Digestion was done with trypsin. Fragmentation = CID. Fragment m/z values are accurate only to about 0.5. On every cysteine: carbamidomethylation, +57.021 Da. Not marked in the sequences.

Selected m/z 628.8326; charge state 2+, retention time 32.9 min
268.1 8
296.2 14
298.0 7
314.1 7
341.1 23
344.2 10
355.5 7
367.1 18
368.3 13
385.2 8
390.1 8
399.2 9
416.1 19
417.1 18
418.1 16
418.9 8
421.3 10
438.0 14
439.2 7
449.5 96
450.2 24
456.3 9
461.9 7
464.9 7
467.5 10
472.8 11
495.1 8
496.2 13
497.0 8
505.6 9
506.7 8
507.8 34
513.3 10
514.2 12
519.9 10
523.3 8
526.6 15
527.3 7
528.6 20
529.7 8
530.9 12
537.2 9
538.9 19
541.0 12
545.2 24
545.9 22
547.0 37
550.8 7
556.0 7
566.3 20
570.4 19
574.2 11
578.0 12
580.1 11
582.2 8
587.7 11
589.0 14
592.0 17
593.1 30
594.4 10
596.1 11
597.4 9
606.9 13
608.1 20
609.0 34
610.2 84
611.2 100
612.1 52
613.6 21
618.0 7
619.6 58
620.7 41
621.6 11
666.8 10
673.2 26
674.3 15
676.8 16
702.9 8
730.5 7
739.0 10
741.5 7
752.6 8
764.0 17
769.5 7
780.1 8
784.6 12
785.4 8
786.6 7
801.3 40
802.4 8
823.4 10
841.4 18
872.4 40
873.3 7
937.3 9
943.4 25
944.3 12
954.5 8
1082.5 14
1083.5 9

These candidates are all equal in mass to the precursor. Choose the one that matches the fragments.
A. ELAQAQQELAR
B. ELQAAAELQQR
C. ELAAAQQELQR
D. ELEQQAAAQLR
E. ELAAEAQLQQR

Option: C; peptide: ELAAAQQELQR.

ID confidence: 0.99
Fragment annotation: 296.2 b3-H2O | 314.1 b3 | 367.1 b4-H2O | 385.2 b4 | 399.2 y3-NH3 | 416.1 y3 | 507.8 y9++ | 527.3 y4-H2O | 545.2 y4 | 566.3 b6-H2O | 619.6 parent-H2O++ | 673.2 y5 | 674.3 y5 isotope | 801.3 y6 | 802.4 y6 isotope | 823.4 b8-H2O | 872.4 y7 | 873.3 y7 isotope | 943.4 y8 | 944.3 y8 isotope | 954.5 b9 | 1082.5 b10 | 1083.5 b10 isotope